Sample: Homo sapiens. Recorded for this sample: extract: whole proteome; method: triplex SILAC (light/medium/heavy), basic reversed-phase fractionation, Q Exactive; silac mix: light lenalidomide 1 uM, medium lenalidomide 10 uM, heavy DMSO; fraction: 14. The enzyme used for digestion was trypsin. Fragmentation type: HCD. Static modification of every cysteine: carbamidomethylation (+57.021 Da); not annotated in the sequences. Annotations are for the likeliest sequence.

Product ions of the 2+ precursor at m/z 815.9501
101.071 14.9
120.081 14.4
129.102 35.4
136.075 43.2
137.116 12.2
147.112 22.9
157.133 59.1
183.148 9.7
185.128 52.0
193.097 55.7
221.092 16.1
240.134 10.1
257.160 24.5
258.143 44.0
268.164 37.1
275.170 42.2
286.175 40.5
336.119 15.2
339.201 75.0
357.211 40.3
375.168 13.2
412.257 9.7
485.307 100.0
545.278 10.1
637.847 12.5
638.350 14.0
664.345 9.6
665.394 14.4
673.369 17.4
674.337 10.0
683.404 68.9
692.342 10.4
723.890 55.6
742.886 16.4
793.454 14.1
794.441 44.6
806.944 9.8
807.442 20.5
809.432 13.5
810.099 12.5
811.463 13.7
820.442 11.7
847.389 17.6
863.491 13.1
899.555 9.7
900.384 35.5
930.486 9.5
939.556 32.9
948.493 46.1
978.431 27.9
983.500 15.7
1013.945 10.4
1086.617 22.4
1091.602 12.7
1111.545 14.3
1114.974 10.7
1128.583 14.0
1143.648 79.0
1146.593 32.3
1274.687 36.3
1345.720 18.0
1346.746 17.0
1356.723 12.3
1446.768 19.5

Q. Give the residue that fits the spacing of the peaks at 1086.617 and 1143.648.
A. The separation is 57.031, consistent with glycine (G) at residue mass 57.021.

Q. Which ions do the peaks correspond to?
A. 147.11 (y1), 275.17 (y2), 485.31 (y4), 683.40 (y6), 811.46 (y7), 939.56 (y8), 1086.62 (y9), 1143.65 (y10), 1274.69 (y11), 637.85 (y11^2), 1345.72 (y12), 673.37 (y12^2), 1446.77 (y13), 723.89 (y13^2), 185.13 (b2), 286.18 (b3), 357.21 (b4), 545.28 (b6), 692.34 (b7), 820.44 (b8), 948.49 (b9), 1146.59 (b11), 1356.72 (b13), 129.10 (y1-H2O), 257.16 (y2-H2O), 258.14 (y2-NH3), 665.39 (y6-H2O), 793.45 (y7-H2O), 794.44 (y7-NH3), 268.16 (b3-H2O), 339.20 (b4-H2O), 674.34 (b7-H2O), 930.49 (b9-H2O), 1128.58 (b11-H2O), 157.13 (a2), 664.35 (a7), 806.94 (parent-H2O^2), 807.44 (parent-NH3^2), 101.07 (immonium Q), 120.08 (immonium F), 638.35 (y11^2 isotope)

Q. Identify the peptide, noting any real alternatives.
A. AITAMGFKQPTPIQK
Conf.: 99%

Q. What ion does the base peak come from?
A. The ion observed at m/z 485.307 is y4. It represents the last 4 residues (PIQK), charge 1+.

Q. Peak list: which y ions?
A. y1, y2, y4, y6, y7, y8, y9, y10, y11, y12 and y13.

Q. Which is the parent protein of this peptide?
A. Probable ATP-dependent RNA helicase DDX27 (DDX27, Q96GQ7), residues 201 to 215.